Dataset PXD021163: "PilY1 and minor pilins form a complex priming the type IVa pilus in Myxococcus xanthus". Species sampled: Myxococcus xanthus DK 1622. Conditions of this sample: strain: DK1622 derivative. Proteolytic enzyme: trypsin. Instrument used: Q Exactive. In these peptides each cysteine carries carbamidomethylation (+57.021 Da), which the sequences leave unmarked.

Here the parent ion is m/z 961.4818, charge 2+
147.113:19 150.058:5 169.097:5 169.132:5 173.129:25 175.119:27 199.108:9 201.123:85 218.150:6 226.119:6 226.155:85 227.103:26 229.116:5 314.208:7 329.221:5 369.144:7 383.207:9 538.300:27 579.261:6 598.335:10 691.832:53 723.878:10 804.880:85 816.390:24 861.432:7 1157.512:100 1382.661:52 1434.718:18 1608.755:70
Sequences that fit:
* SLIPEPKPEDYDYLSR - 0.90
Modifications: none
Calculated mass: 1920.9469 Da
Mass error: +1.1 ppm
Intensity explained: 86%
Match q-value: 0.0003
Order not shown by the fragments: S1-L2, P4-E5, P6-K7, P8-D10, Y11-D12, Y13-S15
Peak identities: {"175.119": "y1+", "538.300": "y4+", "816.390": "y6+", "1157.512": "y9+", "579.261": "y9++", "1382.661": "y11+", "691.832": "y11++", "1608.755": "y13+", "804.880": "y13++", "861.432": "y14++", "201.123": "b2+", "314.208": "b3+", "173.129": "a2+", "199.108": "internal PE-CO", "226.155": "internal PK", "227.103": "internal PE"}